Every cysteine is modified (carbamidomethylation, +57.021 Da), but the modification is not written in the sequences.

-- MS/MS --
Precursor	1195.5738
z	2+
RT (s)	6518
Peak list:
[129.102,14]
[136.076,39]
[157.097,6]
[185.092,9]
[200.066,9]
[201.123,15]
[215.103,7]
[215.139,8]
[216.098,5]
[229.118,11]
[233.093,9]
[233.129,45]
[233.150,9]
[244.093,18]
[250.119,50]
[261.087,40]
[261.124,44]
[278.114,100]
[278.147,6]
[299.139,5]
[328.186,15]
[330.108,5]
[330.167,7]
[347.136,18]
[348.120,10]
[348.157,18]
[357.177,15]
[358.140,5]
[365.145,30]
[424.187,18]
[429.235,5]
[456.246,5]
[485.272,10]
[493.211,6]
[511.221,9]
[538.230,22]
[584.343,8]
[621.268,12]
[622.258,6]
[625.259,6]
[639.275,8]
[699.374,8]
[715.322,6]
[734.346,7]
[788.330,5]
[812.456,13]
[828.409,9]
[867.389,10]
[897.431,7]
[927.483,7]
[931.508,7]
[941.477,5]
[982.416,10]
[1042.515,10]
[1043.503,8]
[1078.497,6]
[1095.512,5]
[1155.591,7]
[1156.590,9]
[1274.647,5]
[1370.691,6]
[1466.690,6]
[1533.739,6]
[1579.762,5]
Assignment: NYSPYYNTIDDLKDQIVDLT (fairly confident, 90%)
Modifications: none
Molecular formula: C107H160N24O38
Calculated mass: 2389.1325 Da
Precursor error: +0.2 ppm
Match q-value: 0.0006
From protein: Keratin, type I cytoskeletal 9 (KRT9, P35527)
Residues: 200-219
Precursor neutral mass: 2389.133 Da
Order taken from the database: N1-Y2, P4-Y5, N7-I9, D10-L12, K13-D18, L19-T20
Fragment annotation: 278.114 is b2 | 250.119 is a2 | 233.129 is internal PY-CO | 261.124 is internal PY | 261.087 is b2-NH3 | 136.076 is immonium Y | 365.145 is b3 | 538.230 is internal PYYN | 244.093 is internal DQ | 424.187 is internal PYY | 348.157 is internal YSP | 347.136 is b3-H2O | 201.123 is internal ID-CO | 357.177 is internal DQI | 328.186 is internal IVD | 229.118 is internal ID | 485.272 is internal LKDQ | 348.120 is b3-NH3 | 185.092 is internal SP | 233.150 is y2 | 511.221 is internal YSPY | 639.275 is internal PYYNT | 215.139 is y2-H2O | 931.508 is y8 | 330.167 is y3-H2O | 215.103 is internal VD | 625.259 is b5 | 157.097 is internal SP-CO | 456.246 is internal DQIV | 216.098 is internal NT | 1274.647 is y11 | 788.330 is b6 | 429.235 is y4-H2O

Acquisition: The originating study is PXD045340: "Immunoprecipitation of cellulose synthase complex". The biological material was derived from Arabidopsis thaliana. Sample details: material: seedlings; genotype: expressing LTi6b-GFP; treatment: control bait LTi6b-GFP; time: 10 days old; extract: GFP-Trap immunoprecipitation, on-bead trypsin digest. The proteins underwent trypsin digestion. MS/MS on Q Exactive, fragmentation by HCD.